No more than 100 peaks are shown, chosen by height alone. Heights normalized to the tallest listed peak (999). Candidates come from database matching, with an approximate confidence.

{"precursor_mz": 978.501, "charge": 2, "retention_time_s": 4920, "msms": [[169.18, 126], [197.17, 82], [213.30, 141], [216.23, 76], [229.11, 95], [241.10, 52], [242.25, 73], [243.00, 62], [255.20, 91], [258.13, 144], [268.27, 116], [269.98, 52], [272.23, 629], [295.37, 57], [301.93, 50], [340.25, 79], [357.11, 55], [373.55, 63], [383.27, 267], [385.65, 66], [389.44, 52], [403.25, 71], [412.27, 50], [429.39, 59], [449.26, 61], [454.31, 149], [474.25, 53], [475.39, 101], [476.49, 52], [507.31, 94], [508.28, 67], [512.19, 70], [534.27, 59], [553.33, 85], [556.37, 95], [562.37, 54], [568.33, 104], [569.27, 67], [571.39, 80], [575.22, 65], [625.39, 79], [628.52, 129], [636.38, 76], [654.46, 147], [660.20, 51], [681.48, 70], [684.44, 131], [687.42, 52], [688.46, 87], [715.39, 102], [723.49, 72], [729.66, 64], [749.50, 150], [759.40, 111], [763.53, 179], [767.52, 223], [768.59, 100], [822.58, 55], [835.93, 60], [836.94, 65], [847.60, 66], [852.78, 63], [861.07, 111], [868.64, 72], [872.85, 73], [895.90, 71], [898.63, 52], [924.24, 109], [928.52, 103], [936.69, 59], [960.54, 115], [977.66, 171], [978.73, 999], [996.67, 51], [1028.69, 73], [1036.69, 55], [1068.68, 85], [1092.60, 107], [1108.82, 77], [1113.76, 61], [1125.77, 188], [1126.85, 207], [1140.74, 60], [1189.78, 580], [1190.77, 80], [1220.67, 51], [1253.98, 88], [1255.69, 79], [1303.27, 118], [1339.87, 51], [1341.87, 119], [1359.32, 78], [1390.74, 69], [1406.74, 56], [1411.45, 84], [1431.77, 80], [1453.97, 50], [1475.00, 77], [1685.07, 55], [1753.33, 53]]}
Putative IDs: {"VPVGEATLPGVTVAMM(+15.99)DPR": "80%", "VPVGEATLPGVTVAM(+15.99)MDPR": "20%"}
The fragments leave the site open.
Annotated peaks for the first candidate:
a2+ 169.18
b2+ 197.17
y2-NH3+ 255.20
a3+ 268.27
y2+ 272.23
a5+ 454.31
y4+ 534.27
b6+ 553.33
b7-H2O+ 636.38
b7+ 654.46
b8-H2O+ 749.50
b8+ 767.52
b8+ isotope 768.59
y10+ 1092.60
y11+ 1189.78
y11+ isotope 1190.77
b13+ 1220.67

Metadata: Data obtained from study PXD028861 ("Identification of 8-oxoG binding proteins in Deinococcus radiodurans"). Species: Deinococcus radiodurans R1 = ATCC 13939 = DSM 20539. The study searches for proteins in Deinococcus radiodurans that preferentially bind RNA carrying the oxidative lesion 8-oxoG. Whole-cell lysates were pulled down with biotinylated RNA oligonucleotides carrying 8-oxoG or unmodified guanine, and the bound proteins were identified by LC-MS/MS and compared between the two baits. enzyme=trypsin. The data were collected using HCD fragmentation. Fragment masses are of low resolution, good to about 0.5 m/z.